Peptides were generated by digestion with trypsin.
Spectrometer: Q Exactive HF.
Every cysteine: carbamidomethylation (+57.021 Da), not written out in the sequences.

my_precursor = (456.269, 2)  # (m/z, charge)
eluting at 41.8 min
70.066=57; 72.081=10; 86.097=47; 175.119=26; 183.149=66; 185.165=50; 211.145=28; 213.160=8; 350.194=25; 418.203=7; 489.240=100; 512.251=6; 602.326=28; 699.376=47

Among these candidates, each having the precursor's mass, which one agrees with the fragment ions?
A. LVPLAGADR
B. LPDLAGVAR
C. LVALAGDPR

A
Totals of matched b and y ions: 7 for A, 2 for B and 4 for C.

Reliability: secure
What each peak is: y1+ 175.119, y4+ 418.203, y5+ 489.240, y6+ 602.326, y7+ 699.376, y7++ 350.194, b2+ 213.160, a2+ 185.165, internal PL-CO 183.149, internal PL 211.145, immonium P 70.066, immonium V 72.081, immonium L/I 86.097